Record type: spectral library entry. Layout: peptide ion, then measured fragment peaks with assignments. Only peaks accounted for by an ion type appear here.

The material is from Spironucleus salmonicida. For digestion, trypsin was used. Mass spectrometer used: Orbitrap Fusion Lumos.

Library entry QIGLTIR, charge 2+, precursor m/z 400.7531
559.355, 999 [y5]
389.250, 444 [y3]
391.748, 284 [precursor-H2O++]
214.155, 125 [a2]
175.119, 106 [y1]
502.334, 98 [y4]
672.439, 73 [y6]
288.203, 69 [y2]
224.139, 57 [b2-H2O]
271.176, 49 [a3]
272.160, 23 [internal-GLT]
225.123, 20 [b2-NH3]
495.291, 19 [b5-H2O]
Confidence in the match: fairly confident
Close rivals: QLGITLR (doubtful)

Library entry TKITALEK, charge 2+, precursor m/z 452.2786
674.407, 999 [y6]
129.102, 686 [y1-H2O]
561.322, 418 [y5]
230.149, 206 [b2]
147.113, 137 [y1]
343.233, 122 [b3]
460.276, 121 [y4]
268.164, 113 [internal-ITA-H2O]
258.144, 113 [y2-H2O]
276.155, 111 [y2]
389.238, 109 [y3]
415.218, 93 [internal-TALE]
286.175, 92 [internal-ITA]
401.754, 87 [y7++]
185.128, 65 [internal-AL]
212.139, 64 [b2-H2O]
325.223, 62 [b3-H2O]
130.086, 60 [y1-NH3]
197.128, 59 [internal-IT-H2O]
656.394, 33 [y6-H2O]
243.133, 28 [internal-LE]
399.257, 25 [internal-ITAL]
802.506, 24 [y7]
215.139, 21 [internal-IT]
393.240, 20 [y7-NH3++]
443.274, 19 [precursor-H2O++]
Confidence in the match: confident

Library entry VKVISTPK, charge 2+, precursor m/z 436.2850
644.398, 999 [y6]
129.102, 864 [y1-H2O]
244.165, 330 [y2]
545.329, 261 [y5]
386.749, 196 [y7++]
228.170, 133 [b2]
147.112, 98 [y1]
432.244, 93 [y4]
327.239, 90 [b3]
345.212, 82 [y3]
772.489, 77 [y7]
226.155, 64 [y2-H2O]
378.236, 38 [y7-NH3++]
626.389, 28 [y6-H2O]
Confidence in the match: confident